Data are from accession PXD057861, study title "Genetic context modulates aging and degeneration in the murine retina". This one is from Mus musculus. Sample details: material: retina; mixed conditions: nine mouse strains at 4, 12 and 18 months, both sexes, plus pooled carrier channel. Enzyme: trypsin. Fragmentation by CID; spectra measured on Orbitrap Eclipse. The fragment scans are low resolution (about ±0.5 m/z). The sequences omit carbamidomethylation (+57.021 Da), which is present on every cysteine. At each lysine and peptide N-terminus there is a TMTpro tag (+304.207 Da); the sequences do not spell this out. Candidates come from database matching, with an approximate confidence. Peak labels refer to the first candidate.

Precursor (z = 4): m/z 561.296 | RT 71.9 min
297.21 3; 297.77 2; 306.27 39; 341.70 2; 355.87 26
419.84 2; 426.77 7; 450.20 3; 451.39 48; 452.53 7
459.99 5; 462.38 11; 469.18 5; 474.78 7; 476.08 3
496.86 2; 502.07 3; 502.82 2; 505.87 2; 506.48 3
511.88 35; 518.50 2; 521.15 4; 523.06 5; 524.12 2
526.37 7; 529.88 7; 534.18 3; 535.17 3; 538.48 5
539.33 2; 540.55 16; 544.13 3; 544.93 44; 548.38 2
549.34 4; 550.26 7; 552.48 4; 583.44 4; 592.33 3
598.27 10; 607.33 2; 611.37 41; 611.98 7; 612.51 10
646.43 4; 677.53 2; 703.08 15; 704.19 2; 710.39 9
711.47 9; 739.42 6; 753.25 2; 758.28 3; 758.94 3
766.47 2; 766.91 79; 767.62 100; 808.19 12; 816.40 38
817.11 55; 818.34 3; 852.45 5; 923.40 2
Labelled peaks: 451.39 is y1, 611.37 is y2, 306.27 is y2²⁺, 710.39 is y3, 355.87 is y3²⁺, 583.44 is b2, 703.08 is b9²⁺, 766.91 is b10²⁺, 816.40 is b11²⁺, 452.53 is y1 isotope
Assignment: MFVNNEHDLQVCK
Confidence in the match: 99%
Monoisotopic mass: 2241.1531 Da; Matched intensity: 40%; Protein: AP2-associated protein kinase 1 (Aak1, Q3UHJ0); Residues: 76-88; Protein's organism: Mus musculus; Neutral mass: 2241.155 Da